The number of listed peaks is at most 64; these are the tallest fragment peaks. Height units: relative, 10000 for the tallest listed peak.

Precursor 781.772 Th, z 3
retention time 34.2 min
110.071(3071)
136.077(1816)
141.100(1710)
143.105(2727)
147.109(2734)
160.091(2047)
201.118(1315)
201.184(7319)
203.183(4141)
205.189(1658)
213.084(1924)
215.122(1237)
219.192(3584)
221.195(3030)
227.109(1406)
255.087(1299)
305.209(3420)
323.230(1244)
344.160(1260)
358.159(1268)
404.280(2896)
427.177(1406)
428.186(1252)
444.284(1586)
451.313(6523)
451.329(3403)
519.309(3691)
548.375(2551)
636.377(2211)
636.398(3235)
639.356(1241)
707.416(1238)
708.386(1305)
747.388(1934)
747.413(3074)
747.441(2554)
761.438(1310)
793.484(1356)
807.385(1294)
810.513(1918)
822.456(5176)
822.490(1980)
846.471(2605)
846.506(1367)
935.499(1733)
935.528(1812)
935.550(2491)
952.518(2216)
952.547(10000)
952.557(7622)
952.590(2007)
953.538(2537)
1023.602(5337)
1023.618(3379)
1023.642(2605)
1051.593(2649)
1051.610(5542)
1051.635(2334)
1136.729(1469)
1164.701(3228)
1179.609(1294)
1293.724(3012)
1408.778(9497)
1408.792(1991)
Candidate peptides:
* [iTRAQ8plex]-RYTLNVLEDLGEGQK[iTRAQ8plex]	99%
Modifications: an iTRAQ 8-plex tag on the N-terminus and an iTRAQ 8-plex tag on K15
Molecular formula: C89[13C]14H171N27[15N]2O32
Theoretical neutral mass: 2342.3055 Da
Matched intensity: 38%
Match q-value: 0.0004
Taxon: Mus musculus
Peak identities: {"Imm-Y": 136.077, "cleaved tag": 305.209, "internal LED": 358.159, "y1": 451.313, "y3": 636.398, "b3-18": 707.416, "b3-17": 708.386, "y4-18": 747.441, "b10^2": 761.438, "y5": 822.456, "b5-17": 935.528, "y6": 935.550, "b5": 952.547, "a6": 1023.618, "b6": 1051.610, "b7": 1164.701, "y8": 1179.609, "b8": 1293.724, "b9": 1408.778}

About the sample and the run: Sample from Mus musculus. Sample conditions: material: cultured fibroblast cells; time: 24 h treatment; medium: DMEM with 10% fetal bovine serum; mixed in run: normal NIH-3T3 and Ras-transformed NIH-3T3 cells treated with vehicle (DMSO), geldanamycin, PU-H71 or pochoxime A. The protease here was trypsin. Spectrometer: TripleTOF 5600.